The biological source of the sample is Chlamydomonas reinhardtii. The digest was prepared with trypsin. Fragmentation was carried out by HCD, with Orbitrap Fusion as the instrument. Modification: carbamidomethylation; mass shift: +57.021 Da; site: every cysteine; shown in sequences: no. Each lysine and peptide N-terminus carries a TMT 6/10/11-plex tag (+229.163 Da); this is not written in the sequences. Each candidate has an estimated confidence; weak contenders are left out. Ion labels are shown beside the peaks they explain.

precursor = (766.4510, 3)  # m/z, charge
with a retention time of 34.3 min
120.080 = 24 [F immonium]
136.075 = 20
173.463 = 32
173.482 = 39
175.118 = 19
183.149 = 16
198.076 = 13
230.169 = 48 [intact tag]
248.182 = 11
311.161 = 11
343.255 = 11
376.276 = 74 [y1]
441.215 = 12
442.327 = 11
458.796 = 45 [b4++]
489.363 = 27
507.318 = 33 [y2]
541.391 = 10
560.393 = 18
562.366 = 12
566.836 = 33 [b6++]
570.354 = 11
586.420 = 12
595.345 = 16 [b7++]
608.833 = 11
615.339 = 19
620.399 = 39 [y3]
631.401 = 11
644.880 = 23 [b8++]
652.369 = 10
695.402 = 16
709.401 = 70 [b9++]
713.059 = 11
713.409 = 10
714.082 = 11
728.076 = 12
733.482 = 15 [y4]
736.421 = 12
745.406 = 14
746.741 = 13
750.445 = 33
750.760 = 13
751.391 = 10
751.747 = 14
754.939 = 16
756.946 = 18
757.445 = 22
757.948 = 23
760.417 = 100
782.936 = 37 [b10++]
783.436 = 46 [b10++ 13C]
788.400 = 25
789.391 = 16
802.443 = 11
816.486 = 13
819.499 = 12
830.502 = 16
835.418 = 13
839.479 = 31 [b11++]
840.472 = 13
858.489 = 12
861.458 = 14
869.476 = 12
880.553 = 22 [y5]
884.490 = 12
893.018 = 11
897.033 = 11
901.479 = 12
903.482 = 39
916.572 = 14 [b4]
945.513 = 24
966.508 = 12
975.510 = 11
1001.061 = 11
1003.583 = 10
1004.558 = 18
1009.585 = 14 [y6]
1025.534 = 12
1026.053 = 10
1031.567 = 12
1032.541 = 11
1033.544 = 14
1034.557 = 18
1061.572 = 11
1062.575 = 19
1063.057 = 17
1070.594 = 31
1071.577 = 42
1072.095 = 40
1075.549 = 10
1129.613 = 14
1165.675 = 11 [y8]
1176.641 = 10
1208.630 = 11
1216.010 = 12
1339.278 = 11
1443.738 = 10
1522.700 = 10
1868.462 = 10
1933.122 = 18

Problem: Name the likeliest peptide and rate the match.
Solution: TKLDTDGVEFLLMK
P(correct): 0.99

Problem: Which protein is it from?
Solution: Uncharacterized protein (CHLRE_17g734516v5, A8IW48), residues 311 to 324.

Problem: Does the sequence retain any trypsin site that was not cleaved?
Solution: Number missed: 1, directly after K2.